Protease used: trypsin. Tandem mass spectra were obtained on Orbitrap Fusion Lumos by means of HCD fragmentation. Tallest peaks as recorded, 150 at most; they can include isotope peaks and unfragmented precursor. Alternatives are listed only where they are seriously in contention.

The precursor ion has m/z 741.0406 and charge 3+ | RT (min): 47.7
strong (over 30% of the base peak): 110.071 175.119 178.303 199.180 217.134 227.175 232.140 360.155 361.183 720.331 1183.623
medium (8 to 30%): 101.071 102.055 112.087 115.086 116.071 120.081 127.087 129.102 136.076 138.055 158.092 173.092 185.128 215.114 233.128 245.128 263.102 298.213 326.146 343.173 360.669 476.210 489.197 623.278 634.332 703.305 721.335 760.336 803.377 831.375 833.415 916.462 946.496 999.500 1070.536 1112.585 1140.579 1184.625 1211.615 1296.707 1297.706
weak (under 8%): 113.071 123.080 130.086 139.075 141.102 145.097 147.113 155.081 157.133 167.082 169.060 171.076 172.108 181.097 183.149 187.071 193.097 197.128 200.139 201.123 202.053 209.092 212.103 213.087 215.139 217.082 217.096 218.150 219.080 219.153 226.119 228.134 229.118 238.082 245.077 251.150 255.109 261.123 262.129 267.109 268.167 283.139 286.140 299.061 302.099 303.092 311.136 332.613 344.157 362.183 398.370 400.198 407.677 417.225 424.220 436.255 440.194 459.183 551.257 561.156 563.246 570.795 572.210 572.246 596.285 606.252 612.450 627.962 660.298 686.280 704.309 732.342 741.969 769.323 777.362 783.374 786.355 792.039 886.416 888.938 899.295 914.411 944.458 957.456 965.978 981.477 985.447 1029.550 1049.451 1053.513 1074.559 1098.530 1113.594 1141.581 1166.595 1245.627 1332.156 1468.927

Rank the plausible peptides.
ILAM(ox)PYRDGNGAIIPFDEGR
Assignment confidence: 99%
Alternative assignments: -

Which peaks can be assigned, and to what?
175.119 (y1), 232.140 (y2), 361.183 (y3), 181.097 (y3^2), 476.210 (y4), 623.278 (y5), 720.331 (y6), 360.669 (y6^2), 833.415 (y7), 946.496 (y8), 1074.559 (y10), 1245.627 (y12), 888.938 (y16^2), 227.175 (b2), 298.213 (b3), 158.092 (y1-NH3), 215.114 (y2-NH3), 343.173 (y3-H2O), 344.157 (y3-NH3), 459.183 (y4-NH3), 606.252 (y5-NH3), 703.305 (y6-NH3), 1140.579 (b11-CH4SO), 1211.615 (b12-CH4SO), 199.180 (a2), 157.133 (int LA-CO), 169.060 (int EG-H2O), 185.128 (int LA), 187.071 (int EG), 217.082 (int DE-CO), 217.134 (int PF-CO), 219.080 (int AM(ox)), 233.128 (int PY-CO), 245.077 (int DE), 245.128 (int PF), 261.123 (int PY), 263.102 (int FD), 302.099 (int DEG), 360.155 (int PFD), 417.225 (int PYR), 489.197 (int PFDE), 102.055 (Imm-E), 112.087 (Imm-R-NH3), 120.081 (Imm-F), 136.076 (Imm-Y), 362.183 (y3 iso1), 704.309 (y6-NH3 iso1), 721.335 (y6 iso1), 1141.581 (b11-CH4SO iso1)

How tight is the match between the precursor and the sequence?
We calculate m/z 741.0405, so the error is +0.1 ppm.

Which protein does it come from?
Cryptocyanin (O3P69_003807, A0AAW0UFM7), residues 522 to 541; the same sequence is also encoded elsewhere (other genes: 7).

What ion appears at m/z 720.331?
The peak at m/z 720.331 is assigned to y6, which represents the last 6 residues (PFDEGR), charge 1+.